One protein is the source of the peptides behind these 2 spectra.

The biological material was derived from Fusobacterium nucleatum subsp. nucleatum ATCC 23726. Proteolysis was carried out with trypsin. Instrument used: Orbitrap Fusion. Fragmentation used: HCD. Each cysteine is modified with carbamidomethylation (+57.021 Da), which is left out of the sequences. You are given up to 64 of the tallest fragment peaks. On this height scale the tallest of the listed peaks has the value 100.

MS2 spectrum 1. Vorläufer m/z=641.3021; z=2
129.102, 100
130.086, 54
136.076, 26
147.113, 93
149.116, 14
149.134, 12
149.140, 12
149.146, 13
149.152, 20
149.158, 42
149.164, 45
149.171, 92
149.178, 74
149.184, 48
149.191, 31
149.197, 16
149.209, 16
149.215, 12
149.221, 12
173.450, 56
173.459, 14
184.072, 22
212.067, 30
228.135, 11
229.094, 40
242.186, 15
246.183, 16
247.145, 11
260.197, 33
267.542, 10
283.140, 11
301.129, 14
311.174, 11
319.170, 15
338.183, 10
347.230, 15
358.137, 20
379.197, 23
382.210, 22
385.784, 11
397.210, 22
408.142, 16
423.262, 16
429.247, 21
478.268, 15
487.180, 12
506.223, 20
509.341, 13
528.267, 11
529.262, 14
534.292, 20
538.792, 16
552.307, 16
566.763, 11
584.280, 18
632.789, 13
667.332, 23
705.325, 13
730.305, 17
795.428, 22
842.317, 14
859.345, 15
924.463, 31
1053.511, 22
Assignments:
y1-H2O 129.102
y1 147.113
y1-NH3 130.086
b2 229.094
y2 260.197
y7 924.463
b2-NH3 212.067
imm(Y) 136.076
y5 667.332
y6 795.428
y8 1053.511
y4-H2O 534.292
b3 358.137
y9²⁺ 584.280
b6 730.305
y4 552.307
int(DEY) 408.142
y3 423.262
b7 859.345
y2-H2O 242.186
b7-NH3 842.317
precursor-NH3²⁺ 632.789
b4 487.180
What it could be: {"NNEEKDEYLK": "99%"}

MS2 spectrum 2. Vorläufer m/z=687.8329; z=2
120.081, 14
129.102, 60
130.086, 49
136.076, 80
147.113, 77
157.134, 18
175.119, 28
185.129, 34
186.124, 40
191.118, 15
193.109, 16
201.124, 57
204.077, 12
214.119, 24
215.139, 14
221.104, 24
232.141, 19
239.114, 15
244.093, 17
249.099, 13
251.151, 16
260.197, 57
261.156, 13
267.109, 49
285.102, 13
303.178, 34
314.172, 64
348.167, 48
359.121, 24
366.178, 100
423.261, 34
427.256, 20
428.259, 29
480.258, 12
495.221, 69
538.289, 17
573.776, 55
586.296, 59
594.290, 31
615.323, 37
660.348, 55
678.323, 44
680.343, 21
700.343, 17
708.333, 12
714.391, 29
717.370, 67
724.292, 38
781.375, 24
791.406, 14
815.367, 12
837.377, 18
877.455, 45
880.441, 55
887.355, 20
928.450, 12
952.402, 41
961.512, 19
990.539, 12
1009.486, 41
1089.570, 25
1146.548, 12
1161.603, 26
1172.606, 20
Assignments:
b3 366.178
imm(Y) 136.076
y1 147.113
b4 495.221
y1-H2O 129.102
y2 260.197
a2 201.124
y9²⁺ 573.776
y7 880.441
int(HE) 267.109
y1-NH3 130.086
b3-H2O 348.167
y8 1009.486
b8 952.402
y3 423.261
b5 594.290
int(NED) 359.121
y6 781.375
b7 837.377
int(NE) 244.093
y4 538.289
int(IH) 251.151
int(HE-CO) 239.114
int(HE-H2O) 249.099
b6 708.333
y9 1146.548
What it could be: {"DIHEVNEDYLK": "99%"}
Another precursor seems to contribute: NVGNIYVGASQPR [z=2] - y1 175.119, b2 214.119, y6 615.323, y7 714.391, y8 877.455, y9 990.539, y11 1161.603

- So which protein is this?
  dTMP kinase (tmk, D5RBS9).

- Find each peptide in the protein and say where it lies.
  NNEEKDEYLK (114-123), DIHEVNEDYLK (169-179).

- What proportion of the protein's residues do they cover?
  The peptides cover 21 of the 225 residues, i.e. 9%.